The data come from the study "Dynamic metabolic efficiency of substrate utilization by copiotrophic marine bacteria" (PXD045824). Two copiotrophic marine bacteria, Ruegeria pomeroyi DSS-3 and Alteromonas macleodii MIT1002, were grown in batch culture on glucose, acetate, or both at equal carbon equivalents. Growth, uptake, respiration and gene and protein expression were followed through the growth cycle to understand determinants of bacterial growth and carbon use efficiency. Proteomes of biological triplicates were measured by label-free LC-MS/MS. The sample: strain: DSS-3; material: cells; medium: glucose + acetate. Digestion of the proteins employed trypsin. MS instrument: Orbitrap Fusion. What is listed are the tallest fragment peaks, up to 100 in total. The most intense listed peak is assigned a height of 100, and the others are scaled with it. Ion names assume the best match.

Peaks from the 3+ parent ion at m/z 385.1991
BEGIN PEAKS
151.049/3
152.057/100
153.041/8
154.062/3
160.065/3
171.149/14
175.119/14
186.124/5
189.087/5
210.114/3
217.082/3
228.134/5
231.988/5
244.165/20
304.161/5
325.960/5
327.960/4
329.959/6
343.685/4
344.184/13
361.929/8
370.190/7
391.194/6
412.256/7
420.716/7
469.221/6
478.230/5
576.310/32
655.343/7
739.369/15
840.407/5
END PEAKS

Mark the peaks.
m/z 175.119: y1 +R
m/z 304.161: y2 +E
m/z 391.194: y3 +S
m/z 576.310: y5 +GK
m/z 739.369: y6 +Y
m/z 370.190: y6++
m/z 840.407: y7 +T
m/z 420.716: y7++
m/z 478.230: y8++ +D
m/z 469.221: y8-H2O++
m/z 171.149: a2

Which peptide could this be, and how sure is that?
{"VVDTYGKSER": "99%"}

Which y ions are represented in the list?
y1, y2, y3, y5, y6, y7 and y8.

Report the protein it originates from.
DUF2853 family protein (SPO3859, Q5LLR2, Ruegeria pomeroyi), residues 82 to 91.

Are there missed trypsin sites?
1, namely after K7.